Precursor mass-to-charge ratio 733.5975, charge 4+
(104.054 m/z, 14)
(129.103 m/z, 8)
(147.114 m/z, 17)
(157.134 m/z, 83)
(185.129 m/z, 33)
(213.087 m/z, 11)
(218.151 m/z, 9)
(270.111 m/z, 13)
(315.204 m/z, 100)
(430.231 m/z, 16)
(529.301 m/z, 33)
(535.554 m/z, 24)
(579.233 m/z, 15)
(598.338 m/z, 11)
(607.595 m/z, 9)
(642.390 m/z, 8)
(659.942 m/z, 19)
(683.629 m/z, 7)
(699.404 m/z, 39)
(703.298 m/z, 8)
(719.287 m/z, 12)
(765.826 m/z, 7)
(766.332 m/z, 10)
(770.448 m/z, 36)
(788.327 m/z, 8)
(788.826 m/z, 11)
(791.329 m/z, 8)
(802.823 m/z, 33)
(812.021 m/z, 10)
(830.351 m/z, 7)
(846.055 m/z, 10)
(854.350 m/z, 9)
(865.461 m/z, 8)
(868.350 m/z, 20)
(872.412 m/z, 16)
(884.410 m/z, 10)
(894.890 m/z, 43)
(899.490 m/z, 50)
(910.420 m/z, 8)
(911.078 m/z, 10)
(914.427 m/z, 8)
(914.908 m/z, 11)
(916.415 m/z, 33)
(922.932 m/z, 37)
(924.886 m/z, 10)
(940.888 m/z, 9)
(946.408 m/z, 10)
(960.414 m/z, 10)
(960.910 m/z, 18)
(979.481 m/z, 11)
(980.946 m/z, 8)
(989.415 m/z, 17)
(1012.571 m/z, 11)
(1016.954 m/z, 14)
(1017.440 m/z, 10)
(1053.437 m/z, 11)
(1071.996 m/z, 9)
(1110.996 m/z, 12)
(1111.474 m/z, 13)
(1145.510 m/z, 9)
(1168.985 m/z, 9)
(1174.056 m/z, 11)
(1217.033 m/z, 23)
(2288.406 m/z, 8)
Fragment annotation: immonium M (104.05) | y1-H2O+ (129.10) | y1+ (147.11) | a2+ (157.13) | b2+ (185.13) | internal PD (213.09) | y2+ (218.15) | internal PDG (270.11) | y3+ (315.20) | y4+ (430.23) | y5+ (529.30) | y6+ (642.39) | y7+ (699.40) | y8+ (770.45) | y16++ (872.41) | y9+ (899.49) | y17-NH3++ (914.43) | y17++ (922.93) | y18++ (979.48) | y10+ (1012.57) | y20++ (1072.00) | y22++ (1174.06)
Potential peptides:
#1 ALPDGMGFNALTGEYVNMIEAGIVDPAK and a calcium ion in place of two protons (+37.947 Da), position not fixed by the fragments, 0.90
Protein match: Chaperonin GroEL (groEL, A0A1M6E6S5); Residues: 470-497

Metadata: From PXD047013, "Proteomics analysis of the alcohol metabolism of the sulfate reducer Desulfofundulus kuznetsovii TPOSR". Species: Desulfofundulus sp. TPOSR. Sample conditions: strain: TPOSR (DSM 110707); genome: GCF_011393055.1; material: cells; treatment: lactate (20 mM) as electron donor; time: mid-exponential phase. Proteins were cut into peptides with trypsin. Note that the data were acquired on Orbitrap Exploris 480 with HCD fragmentation.